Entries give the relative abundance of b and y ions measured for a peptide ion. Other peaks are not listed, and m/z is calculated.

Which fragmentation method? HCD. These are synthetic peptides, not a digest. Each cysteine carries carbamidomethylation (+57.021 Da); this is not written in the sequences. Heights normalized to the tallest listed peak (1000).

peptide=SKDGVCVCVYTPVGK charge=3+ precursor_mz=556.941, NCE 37
147.11=40 (y1)
200.63=20 (y4^2+)
204.13=380 (y2)
216.13=80 (b2)
244.13=20 (b5^2+)
303.20=90 (y3)
324.14=40 (b6^2+)
331.16=50 (b3)
373.68=20 (b7^2+)
388.18=20 (b4)
400.26=1000 (y4)
462.24=10 (y8^2+)
487.25=140 (b5)
501.30=250 (y5)
503.23=20 (b9^2+)
647.28=210 (b6)
664.37=290 (y6)
746.35=120 (b7)
763.43=160 (y7)
906.38=50 (b8)
923.47=130 (y8)
1005.45=20 (b9)
1022.53=20 (y9)

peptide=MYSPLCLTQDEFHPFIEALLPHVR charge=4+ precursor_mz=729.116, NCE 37
175.12=140 (y1)
206.13=50 (y3^2+)
254.65=220 (y4^2+)
274.19=60 (y2)
295.11=190 (b2)
311.20=30 (y5^2+)
382.14=110 (b3)
411.25=110 (y3)
508.30=1000 (y4)
621.38=170 (y5)
646.38=30 (y11^2+)
714.91=30 (y12^2+)
734.47=90 (y6)
788.44=20 (y13^2+)
805.50=110 (y7)
865.39=40 (b7)
910.48=30 (y15^2+)
934.55=140 (y8)
974.51=30 (y16^2+)
1025.03=70 (y17^2+)
1047.63=70 (y9)
1081.57=50 (y18^2+)
1161.59=70 (y19^2+)
1194.70=70 (y10)
1218.13=20 (y20^2+)
1291.75=440 (y11)

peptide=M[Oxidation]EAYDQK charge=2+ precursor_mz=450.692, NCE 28
147.11=410 (y1)
275.17=800 (y2)
277.09=490 (b2)
348.12=500 (b3)
390.20=370 (y3)
553.26=610 (y4)
624.30=1000 (y5)
626.21=170 (b5)
753.34=250 (y6)